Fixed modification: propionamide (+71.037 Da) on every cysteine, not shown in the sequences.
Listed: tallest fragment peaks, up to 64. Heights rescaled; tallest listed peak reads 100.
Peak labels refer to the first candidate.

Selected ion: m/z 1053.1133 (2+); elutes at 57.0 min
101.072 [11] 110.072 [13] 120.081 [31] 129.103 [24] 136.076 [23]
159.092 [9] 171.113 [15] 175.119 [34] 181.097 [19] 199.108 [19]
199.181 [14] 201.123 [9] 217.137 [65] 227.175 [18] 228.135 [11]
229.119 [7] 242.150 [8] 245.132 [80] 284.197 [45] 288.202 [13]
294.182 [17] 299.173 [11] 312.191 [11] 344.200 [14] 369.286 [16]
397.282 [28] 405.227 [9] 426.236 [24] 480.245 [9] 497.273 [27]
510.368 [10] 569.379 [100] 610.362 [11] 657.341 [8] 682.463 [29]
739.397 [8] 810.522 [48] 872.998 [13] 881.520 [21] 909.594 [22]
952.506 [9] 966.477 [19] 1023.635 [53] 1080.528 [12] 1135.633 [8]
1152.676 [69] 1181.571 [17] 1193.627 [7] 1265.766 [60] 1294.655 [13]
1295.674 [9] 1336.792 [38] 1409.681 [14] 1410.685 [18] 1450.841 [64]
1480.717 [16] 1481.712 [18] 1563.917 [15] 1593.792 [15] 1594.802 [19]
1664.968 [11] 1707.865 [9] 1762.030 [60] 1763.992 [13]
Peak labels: 101.072 is imm Q | 171.113 is int PT-CO | 175.119 is y1 | 181.097 is int PT-H2O | 199.108 is int PT | 199.181 is int LL-CO | 217.137 is a2 | 227.175 is int LL | 228.135 is int LN | 242.150 is int QL | 245.132 is b2 | 288.202 is y2 | 294.182 is int PTL-H2O | 299.173 is int LNA | 312.191 is int PTL | 344.200 is b3 | 426.236 is int PTLN | 497.273 is int PTLNA | 569.379 is y5 | 682.463 is y6 | 810.522 is y7 | 872.998 is y16-NH3^2 | 881.520 is y16^2 | 909.594 is y8 | 1023.635 is y9 | 1152.676 is y10 | 1265.766 is y11 | 1336.792 is y12 | 1450.841 is y13 | 1563.917 is y14 | 1664.968 is y15 | 1762.030 is y16
Interpretation: MLVPTLNALENVQLPALLR
Chance of being right: 99%
PTMs: none; Theoretical neutral mass: 2104.2078 Da; Mass error: +2.0 ppm; Measured neutral mass: 2104.212 Da; Cleavage: one end was not made by the enzyme

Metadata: The protease here was trypsin. Source instrument: Q Exactive.